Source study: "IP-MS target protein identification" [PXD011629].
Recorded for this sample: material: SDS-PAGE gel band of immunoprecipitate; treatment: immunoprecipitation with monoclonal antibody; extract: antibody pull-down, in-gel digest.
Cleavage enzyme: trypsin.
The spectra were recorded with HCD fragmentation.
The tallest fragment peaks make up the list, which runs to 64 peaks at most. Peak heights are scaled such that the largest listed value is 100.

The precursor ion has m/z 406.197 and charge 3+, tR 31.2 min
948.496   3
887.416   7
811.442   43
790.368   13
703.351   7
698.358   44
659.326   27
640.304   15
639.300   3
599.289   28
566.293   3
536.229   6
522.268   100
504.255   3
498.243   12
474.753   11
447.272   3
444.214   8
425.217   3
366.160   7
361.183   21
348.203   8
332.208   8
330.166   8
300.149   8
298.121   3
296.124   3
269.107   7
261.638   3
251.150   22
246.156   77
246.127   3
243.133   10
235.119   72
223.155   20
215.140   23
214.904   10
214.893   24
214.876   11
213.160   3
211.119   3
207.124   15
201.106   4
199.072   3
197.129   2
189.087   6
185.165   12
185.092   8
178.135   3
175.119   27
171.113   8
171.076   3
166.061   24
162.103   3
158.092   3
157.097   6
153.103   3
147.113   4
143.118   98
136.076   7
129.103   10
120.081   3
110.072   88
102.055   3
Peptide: IESPMHPYSR - confident, 99%
Modified residues: none | Calculated monoisotopic mass: 1215.5706 Da | Explained intensity: 33% | Bond coverage: 7 of 9 | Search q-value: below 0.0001 | Order not shown by the fragments: I1-E2, Y8-S9
Explained peaks:
m/z 102.055: Imm-E
m/z 110.072: Imm-H
m/z 136.076: Imm-Y
m/z 158.092: y1-NH3+
m/z 175.119: y1+
m/z 215.140: a2+
m/z 243.133: b2+
m/z 261.638: y4++
m/z 330.166: b3+
m/z 366.160: int(PMH)
m/z 425.217: y3+
m/z 444.214: y7++
m/z 504.255: y4-H2O+
m/z 522.268: y4+
m/z 659.326: y5+
m/z 790.368: y6+
m/z 887.416: y7+